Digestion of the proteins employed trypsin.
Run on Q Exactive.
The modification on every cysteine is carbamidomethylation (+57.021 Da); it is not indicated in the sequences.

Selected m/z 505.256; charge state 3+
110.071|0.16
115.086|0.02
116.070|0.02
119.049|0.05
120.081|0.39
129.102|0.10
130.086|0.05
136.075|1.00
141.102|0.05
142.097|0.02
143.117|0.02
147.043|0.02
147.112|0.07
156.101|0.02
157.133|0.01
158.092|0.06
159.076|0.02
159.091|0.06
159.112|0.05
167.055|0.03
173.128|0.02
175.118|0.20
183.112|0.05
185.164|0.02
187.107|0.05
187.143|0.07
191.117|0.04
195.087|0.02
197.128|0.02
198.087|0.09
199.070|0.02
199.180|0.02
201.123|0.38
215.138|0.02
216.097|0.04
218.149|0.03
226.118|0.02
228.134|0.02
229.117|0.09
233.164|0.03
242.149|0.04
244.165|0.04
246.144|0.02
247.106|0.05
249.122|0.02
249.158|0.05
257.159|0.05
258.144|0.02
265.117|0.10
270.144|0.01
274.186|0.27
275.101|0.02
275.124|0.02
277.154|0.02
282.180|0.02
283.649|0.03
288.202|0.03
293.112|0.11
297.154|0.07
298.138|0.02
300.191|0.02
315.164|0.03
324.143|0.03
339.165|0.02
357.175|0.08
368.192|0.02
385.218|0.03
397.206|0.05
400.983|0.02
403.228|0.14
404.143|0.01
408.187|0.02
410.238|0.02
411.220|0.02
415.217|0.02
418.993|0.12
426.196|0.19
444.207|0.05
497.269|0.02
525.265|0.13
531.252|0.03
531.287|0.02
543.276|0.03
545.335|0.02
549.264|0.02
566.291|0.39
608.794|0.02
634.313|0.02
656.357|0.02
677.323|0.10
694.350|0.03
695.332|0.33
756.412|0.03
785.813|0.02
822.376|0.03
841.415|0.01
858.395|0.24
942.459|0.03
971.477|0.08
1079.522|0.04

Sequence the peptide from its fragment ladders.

The precursor ion (m/z 505.256, charge 3+) has a neutral mass of 1512.746 Da.

For the y series, read from the C-terminus and start from water plus a proton (19.018):
y1 175.118: +156.100 = R
y2 274.186: +99.068 = V
y3 403.228: +129.042 = E
y4 566.291: +163.063 = Y
y5 695.332: +129.041 = E
y6 858.395: +163.063 = Y
y7 971.477: +113.082 = L/I
Last y ion to MH+: 542.28 = an unresolved gap

b ladder from the N-terminus, baseline proton = 1.007:
b2 229.117: +228.110 = maybe D + L/I, or E + V, or M + P; order not shown
b3 357.175: +128.058 = Q
b4 444.207: +87.032 = S
b5 543.276: +99.069 = V
b6 656.357: +113.081 = L/I

What the steps support is <228.110>QSVLYEYEVR; they leave the rest open. Any L could be I.

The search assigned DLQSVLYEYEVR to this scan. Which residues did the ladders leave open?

228.110: DL, 228.111 by calculation
The peptide's calculated mass is 1512.746 Da.

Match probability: 0.99
What each peak is:
136.075 immonium Y
158.092 y1-NH3
159.112 int. SV-CO
175.118 y1
187.107 int. SV
198.087 int. QS-H2O
201.123 a2
216.097 int. QS
229.117 b2
242.149 int. LQ
249.158 int. LY-CO
257.159 y2-NH3
265.117 int. YE-CO
274.186 y2
275.101 int. YE-H2O
277.154 int. LY
282.180 int. SVL-H2O
283.649 y4^2
293.112 int. YE
297.154 int. QSV-H2O
300.191 int. SVL
315.164 int. QSV
339.165 b3-H2O
357.175 b3
385.218 y3-H2O
403.228 y3
426.196 b4-H2O
444.207 b4
525.265 b5-H2O
543.276 b5
549.264 y4-NH3
566.291 y4
634.313 y10-H2O^2
656.357 b6
677.323 y5-H2O
695.332 y5
858.395 y6
971.477 y7